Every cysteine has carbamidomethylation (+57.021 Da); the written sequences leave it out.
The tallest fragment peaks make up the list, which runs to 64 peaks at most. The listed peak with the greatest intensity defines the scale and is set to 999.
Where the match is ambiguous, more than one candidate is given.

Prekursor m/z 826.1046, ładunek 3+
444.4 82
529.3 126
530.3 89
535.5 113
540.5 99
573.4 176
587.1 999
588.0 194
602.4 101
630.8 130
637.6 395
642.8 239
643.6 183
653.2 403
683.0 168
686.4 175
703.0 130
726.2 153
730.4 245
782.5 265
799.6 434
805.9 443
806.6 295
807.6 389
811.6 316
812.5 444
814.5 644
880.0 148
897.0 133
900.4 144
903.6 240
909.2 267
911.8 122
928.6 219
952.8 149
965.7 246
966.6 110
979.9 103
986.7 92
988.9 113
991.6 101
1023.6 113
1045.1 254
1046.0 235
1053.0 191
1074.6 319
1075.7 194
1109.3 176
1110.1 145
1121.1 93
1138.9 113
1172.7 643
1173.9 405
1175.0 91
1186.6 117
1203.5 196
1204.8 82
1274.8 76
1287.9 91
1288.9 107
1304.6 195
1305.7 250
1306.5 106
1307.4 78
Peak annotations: [(444.4, "y4"), (573.4, "y5"), (686.4, "y6"), (799.6, "y7"), (928.6, "y8"), (1075.7, "y9"), (1172.7, "y10"), (587.1, "y10^2+"), (637.6, "y11^2+"), (909.2, "y15^2+"), (965.7, "y16^2+"), (1138.9, "y19^2+"), (903.6, "b8"), (1074.6, "b9"), (602.4, "b10^2+"), (1304.6, "b11"), (653.2, "b11^2+"), (952.8, "b16^2+"), (1109.3, "b19^2+"), (529.3, "b5-18"), (1173.9, "y10 M+1")]
Best candidate: LSMSQLNEK[Carbamyl]ETPFELIEALLK
Reliability: 90%
PTMs: carbamylation on K9
Elemental formula: C110H182N26O36S
Calculated mass: 2475.2931 Da
Mass error: -0.4 ppm
Share of listed intensity explained: 44%
Bond coverage: 14 of 20
Neutral mass: 2475.292 Da
Residues whose order the peaks leave open: L1-S2, M3-Q5, N7-E8, A18-L19, L20-K21

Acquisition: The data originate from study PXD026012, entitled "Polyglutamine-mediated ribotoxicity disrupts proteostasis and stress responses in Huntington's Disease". Species in the dataset: Homo sapiens and Mus musculus. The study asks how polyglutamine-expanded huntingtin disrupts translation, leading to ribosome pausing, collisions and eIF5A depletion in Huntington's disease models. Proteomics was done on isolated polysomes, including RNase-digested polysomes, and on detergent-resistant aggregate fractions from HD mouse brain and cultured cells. Polysome or detergent-resistant aggregate proteins precipitated with methanol-chloroform, reduced, alkylated and trypsin digested in urea. Peptides were separated by nanoLC on a C18 EASY-Spray column and analysed by data-dependent MS/MS on a Q Exactive Plus or Orbitrap Elite. Experimental condition: method: CID, ion trap MS/MS peak list (MaxQuant). For digestion, trypsin was used. Low-resolution MS/MS; allow 0.5 m/z on fragment masses.